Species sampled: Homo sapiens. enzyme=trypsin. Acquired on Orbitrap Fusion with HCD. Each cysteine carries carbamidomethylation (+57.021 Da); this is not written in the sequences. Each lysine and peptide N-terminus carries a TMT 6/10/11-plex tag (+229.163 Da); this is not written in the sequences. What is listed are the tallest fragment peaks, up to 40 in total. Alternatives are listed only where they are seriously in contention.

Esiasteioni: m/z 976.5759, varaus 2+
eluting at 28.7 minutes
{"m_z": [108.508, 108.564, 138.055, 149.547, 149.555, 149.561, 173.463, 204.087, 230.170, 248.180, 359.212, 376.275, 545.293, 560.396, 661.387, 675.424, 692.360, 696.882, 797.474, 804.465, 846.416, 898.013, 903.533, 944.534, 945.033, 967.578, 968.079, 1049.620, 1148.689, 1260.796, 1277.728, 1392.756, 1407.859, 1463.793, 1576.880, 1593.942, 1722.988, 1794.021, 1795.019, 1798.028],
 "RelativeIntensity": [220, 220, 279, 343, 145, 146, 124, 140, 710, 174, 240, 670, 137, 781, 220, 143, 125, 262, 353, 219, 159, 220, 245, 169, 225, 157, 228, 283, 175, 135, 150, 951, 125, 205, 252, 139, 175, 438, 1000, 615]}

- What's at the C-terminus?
  Lysine, i.e. K.

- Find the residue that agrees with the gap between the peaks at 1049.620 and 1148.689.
  The match is valine (V): gap 99.069, residue mass 99.068.

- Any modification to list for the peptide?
  No.

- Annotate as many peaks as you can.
  376.275 (y(1) +K) | 560.396 (y(3) +AI) | 675.424 (y(4) +D) | 804.465 (y(5) +E) | 903.533 (y(6) +V) | 1260.796 (y(7) +K) | 1407.859 (y(8) +F) | 1593.942 (y(9) +W) | 797.474 (y(9)++) | 359.212 (b(1) +E) | 545.293 (b(2) +W) | 692.360 (b(3) +F) | 1049.620 (b(4) +K) | 1148.689 (b(5) +V) | 1277.728 (b(6) +E) | 1392.756 (b(7) +D) | 696.882 (b(7)++) | 1463.793 (b(8) +A) | 1576.880 (b(9) +I) | 967.578 (precursor-H2O++) | 230.170 (cleaved tag) | 968.079 (precursor-H2O++ isotope)

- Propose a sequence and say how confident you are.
  #1 EWFKVEDAIK [0.99]